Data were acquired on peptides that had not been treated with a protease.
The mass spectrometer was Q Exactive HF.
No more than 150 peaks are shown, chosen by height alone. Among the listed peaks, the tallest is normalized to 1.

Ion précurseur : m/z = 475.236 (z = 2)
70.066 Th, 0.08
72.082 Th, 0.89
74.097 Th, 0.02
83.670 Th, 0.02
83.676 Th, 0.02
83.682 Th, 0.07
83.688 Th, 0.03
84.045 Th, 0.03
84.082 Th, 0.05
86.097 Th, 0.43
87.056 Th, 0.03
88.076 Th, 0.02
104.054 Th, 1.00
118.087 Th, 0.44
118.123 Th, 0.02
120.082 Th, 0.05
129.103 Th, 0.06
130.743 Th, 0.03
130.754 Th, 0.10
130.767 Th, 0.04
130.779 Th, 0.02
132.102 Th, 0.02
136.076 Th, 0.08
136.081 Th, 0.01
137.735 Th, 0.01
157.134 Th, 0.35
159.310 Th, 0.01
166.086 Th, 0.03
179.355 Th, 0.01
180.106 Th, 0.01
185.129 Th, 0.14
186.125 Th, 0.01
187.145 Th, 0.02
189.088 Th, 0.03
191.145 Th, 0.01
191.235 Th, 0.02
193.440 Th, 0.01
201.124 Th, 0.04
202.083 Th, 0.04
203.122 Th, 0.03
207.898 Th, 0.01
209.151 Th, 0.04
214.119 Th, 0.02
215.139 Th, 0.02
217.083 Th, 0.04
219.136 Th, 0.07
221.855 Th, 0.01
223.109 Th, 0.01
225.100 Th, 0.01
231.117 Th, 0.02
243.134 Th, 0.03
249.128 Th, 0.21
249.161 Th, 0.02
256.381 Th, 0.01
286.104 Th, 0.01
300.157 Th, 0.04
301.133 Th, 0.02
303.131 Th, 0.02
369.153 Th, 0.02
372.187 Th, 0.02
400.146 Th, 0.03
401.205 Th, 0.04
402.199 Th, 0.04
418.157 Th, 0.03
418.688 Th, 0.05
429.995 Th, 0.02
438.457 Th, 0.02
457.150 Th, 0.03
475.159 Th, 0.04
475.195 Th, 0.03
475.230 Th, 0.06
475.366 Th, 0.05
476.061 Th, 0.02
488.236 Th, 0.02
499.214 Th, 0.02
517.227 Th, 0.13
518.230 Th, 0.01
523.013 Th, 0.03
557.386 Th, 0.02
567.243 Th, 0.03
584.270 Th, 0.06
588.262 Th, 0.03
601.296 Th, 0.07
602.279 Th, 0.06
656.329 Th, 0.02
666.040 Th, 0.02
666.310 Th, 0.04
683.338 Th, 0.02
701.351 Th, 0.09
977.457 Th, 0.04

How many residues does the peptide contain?
A total of 9 residues.

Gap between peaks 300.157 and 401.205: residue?
Observed 101.048, residue mass 101.048, matched to threonine (T).

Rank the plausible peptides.
#1 ALDTSNVMV	near certain

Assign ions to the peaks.
72.082: imm(V), 86.097: imm(L/I), 87.056: imm(N), 104.054: imm(M), 118.087: y1, 157.134: a2, 185.129: b2, 186.125: internal NV-CO, 189.088: internal TS, 202.083: internal SN, 214.119: internal NV, 217.083: internal DT, 231.117: y2-H2O, 249.128: y2, 300.157: b3, 303.131: internal TSN, 401.205: b4, 402.199: internal TSNV, 418.157: internal DTSN, 488.236: b5, 584.270: b6-H2O, 602.279: b6, 683.338: b7-H2O, 701.351: b7

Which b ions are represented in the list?
b2, b3, b4, b5, b6 and b7.